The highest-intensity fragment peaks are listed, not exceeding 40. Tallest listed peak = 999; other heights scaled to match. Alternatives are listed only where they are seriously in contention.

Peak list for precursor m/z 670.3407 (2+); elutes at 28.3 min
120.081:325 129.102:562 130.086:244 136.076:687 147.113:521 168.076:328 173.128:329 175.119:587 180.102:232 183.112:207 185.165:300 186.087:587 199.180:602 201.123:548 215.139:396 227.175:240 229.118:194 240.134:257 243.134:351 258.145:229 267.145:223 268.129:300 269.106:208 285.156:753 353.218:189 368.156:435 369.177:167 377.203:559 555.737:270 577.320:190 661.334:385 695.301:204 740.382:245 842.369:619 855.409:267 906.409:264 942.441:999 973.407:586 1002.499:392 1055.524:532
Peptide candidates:
1) QGVISDYTVTEK: firm
Modifications: none
Chemical formula: C58H94N14O22
Calculated mass: 1338.6667 Da
Matched intensity: 56%
Bonds covered: 8 of 11
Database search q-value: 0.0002
Observed mass: 1338.667 Da
Peak assignments:
y1	147.113
y3	377.203
y5	577.320
y6	740.382
y7	855.409
y8	942.441
y9	1055.524
b2	186.087
b3	285.156
y1-H2O	129.102
y1-NH3	130.086
y2-H2O	258.145
b2-H2O	168.076
b3-H2O	267.145
b3-NH3	268.129
precursor-H2O(2+)	661.334
int(IS-CO)	173.128
int(IS-H2O)	183.112
int(IS)	201.123
imm Y	136.076
Likely also present: TEHMFFEEDR, charge 2, m/z 670.78; its peaks: y1 175.119, b3 368.156, y5 695.301, y6 842.369, y7 973.407

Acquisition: Enzyme used for proteolysis: trypsin. Measured on Orbitrap Fusion (HCD).